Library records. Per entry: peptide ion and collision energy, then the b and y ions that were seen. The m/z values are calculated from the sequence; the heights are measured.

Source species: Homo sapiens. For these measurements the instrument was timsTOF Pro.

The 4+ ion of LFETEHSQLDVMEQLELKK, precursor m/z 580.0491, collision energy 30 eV
261.160	355	b2
275.208	375	y2
388.292	999	y3
390.202	288	b3
444.263	513	y7(2+)
486.725	249	b8(2+)
509.784	383	y8(2+)
517.334	711	y4
600.780	592	b10(2+)
616.831	359	y10(2+)
620.293	154	b5
630.419	422	y5
758.477	383	y6
780.356	269	b13(2+)
780.919	229	y13(2+)
844.385	103	b7
849.448	304	y14(2+)
887.520	505	y7
964.493	47	y16(2+)
965.449	332	b16(2+)
972.442	162	b8
1018.560	355	y8
1117.629	138	y9
1200.553	288	b10
1232.656	166	y10
1299.622	363	b11
1345.740	197	y11

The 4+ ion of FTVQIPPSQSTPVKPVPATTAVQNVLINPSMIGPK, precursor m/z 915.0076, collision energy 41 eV
422.223	999	y8(2+)
476.250	666	b4
589.334	383	b5
843.439	101	y8
956.523	373	y9
976.038	605	y19(2+)
1410.777	343	y13
1437.792	858	y28(2+)

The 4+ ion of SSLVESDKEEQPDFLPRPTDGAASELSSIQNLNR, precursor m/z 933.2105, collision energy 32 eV
289.162	999	y2
387.224	742	b4
402.246	477	y3
422.735	866	y7(2+)
466.251	937	y8(2+)
516.289	999	y4
644.347	849	y5
718.325	460	b7
757.432	628	y6
844.464	88	y7
931.496	407	y8
1044.580	380	y9
1070.061	539	y20(2+)
1343.628	654	b25(2+)

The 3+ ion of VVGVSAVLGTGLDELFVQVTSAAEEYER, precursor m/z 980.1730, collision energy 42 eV
596.267	504	y4
612.372	999	b7
725.310	89	y5
796.347	574	y6
883.525	89	b10
954.416	237	y8
1055.464	485	y9
1107.532	89	y20(2+)
1154.532	208	y10
1282.591	336	y11

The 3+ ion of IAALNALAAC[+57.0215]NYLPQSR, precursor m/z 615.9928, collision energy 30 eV
390.210	230	y3
439.230	161	y7(2+)
483.293	91	b5
487.262	999	y4
554.330	119	b6
600.346	391	y5
667.414	232	b7
738.451	163	b8
763.410	109	y6
809.488	46	b9
877.453	167	y7
969.519	139	b10
1037.483	38	y8
1108.520	87	y9
1179.557	79	y10

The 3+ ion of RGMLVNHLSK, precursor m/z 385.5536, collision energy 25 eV
345.170	999	b3
404.716	700	b7(2+)
458.254	384	b4
484.288	119	y4
557.323	423	b5
598.331	51	y5
671.366	587	b6

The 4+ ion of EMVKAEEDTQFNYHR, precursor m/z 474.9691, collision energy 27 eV
295.146	360	y4(2+)
312.178	439	y2
360.159	999	b3
432.709	481	y6(2+)
475.241	423	y3
483.233	423	y7(2+)
559.291	275	b5
589.284	280	y4
605.268	502	y9(2+)
688.333	206	b6
736.353	597	y5
769.355	317	y12(2+)
864.411	211	y6
932.403	100	b8
965.459	254	y7

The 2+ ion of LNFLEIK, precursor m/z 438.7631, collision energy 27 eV
228.134	999	b2
375.203	623	b3
389.239	772	y3
502.324	564	y4
649.392	801	y5
763.435	761	y6

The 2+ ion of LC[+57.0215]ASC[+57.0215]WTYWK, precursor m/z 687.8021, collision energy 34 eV
333.192	564	y2
345.159	791	b3
432.191	989	b4
496.255	603	y3
592.222	623	b5
597.303	178	y4
778.301	663	b6
783.382	999	y5
943.413	663	y6
1030.445	257	y7
1101.482	336	y8
1261.513	504	y9